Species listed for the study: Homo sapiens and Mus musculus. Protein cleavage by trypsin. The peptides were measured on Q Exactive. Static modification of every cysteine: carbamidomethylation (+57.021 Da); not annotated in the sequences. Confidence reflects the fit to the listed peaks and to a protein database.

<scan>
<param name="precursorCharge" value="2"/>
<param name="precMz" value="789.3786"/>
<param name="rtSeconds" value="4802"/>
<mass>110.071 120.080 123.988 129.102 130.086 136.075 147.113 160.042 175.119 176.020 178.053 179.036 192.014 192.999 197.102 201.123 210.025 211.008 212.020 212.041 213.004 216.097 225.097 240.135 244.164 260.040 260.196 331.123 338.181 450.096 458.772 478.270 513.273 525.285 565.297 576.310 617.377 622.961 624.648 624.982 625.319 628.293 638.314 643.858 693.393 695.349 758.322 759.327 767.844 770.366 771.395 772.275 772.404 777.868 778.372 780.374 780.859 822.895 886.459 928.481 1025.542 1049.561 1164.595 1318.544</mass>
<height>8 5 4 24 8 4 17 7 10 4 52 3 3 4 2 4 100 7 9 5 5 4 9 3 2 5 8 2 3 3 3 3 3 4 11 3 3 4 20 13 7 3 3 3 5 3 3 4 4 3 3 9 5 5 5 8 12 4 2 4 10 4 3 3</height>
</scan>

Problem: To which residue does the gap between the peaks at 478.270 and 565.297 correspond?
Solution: The residue mass of serine (S) is 87.032, which matches the gap of 87.027.

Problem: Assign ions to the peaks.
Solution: 147.113 y1 +K; 260.196 y2 +L; 478.270 y4 +SM; 565.297 y5 +S; 693.393 y6 +K; 1049.561 y9 +NEL; 525.285 y9^2; 1164.595 y10 +D; 772.275 b7; 1318.544 b12; 129.102 y1-H2O; 130.086 y1-NH3; 638.314 y11-NH3^2; 780.374 precursor-H2O^2; 780.859 precursor-NH3^2

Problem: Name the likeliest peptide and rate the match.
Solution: [Gln->pyro-Glu]-QSSQDNELKSSMLK, probability 99%